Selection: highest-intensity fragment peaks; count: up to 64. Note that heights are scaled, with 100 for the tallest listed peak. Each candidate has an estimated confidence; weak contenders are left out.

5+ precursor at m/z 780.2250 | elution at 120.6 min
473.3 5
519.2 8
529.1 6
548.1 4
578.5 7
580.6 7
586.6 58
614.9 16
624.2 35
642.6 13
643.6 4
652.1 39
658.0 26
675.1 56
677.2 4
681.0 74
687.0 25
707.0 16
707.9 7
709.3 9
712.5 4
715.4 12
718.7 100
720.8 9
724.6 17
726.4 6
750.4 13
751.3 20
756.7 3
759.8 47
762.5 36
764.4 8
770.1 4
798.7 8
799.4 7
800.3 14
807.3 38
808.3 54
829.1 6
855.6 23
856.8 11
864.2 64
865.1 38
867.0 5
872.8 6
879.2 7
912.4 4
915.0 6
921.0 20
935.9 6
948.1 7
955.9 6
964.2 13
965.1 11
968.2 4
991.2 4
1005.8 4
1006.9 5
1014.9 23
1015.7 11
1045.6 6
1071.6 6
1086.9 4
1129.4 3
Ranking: {"(tmt)-AGYRPPVAMMHNSDITSIINSEQVQSVLRPK(tmt)": "99%"}
PTMs: a TMT 6/10/11-plex tag on the N-terminus and a TMT 6/10/11-plex tag on K31; Monoisotopic mass: 3896.0806 Da; Precursor error: +2.0 ppm; Explained intensity: 28%; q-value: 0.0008; Measured neutral mass: 3896.089 Da; Stretches of unproven order: A1-H11, N12-I15, Q23-R29, P30-K31
Marked peaks:
864.2 → y13²⁺
762.5 → b19³⁺
624.2 → b15³⁺
658.0 → b16³⁺
687.0 → b17³⁺
1014.9 → y16²⁺
724.6 → b18³⁺ or y4-H2O
707.0 → y10²⁺
800.3 → b20³⁺
642.6 → y9²⁺
964.2 → y15²⁺
750.4 → y11²⁺
720.8 → b11²⁺
473.3 → y2

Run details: In terms of species, the sample is from Paratrimastix pyriformis. The proteins had been digested by trypsin. Fragmentation by CID; spectra measured on Orbitrap Fusion. Fragment m/z values are accurate only to about 0.5.